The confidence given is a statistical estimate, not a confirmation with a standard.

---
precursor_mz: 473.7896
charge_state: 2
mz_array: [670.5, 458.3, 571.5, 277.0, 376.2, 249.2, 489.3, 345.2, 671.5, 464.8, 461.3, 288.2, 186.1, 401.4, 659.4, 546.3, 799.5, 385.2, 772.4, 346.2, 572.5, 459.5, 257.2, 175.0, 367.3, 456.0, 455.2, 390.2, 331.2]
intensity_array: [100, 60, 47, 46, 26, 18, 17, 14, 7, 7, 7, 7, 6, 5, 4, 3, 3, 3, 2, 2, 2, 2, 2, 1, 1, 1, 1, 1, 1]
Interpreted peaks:
mz,ion
288.2,y2 +LR
401.4,y3 +L
458.3,y4 +G
571.5,y5 +L
670.5,y6 +V
799.5,y7 +E
277.0,b2 +FE
376.2,b3 +V
489.3,b4 +L
546.3,b5 +G
659.4,b6 +L
772.4,b7 +L
249.2,a2
461.3,a4
464.8,precursor-H2O²⁺
459.5,y4+i
572.5,y5+i
671.5,y6+i
Rank 1: FEVLGLLR (confidence 99%)
Modifications: none | Theoretical neutral mass: 945.5648 Da | Explained intensity: 91% | Backbone bonds with an ion: 7 of 7 | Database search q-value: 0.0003 | Observed mass: 945.565 Da

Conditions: The study's record names Mus musculus and Rattus norvegicus. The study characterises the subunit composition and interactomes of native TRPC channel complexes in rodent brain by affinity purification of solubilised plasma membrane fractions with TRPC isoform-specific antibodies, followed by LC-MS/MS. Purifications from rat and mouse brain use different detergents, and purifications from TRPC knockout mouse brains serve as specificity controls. Experimental condition: material: brain plasma membrane-enriched fraction; genotype: wild type; extract: solubilised in ComplexioLyte CL-47. Enzyme: trypsin. Fragment masses are of low resolution, good to about 0.5 m/z.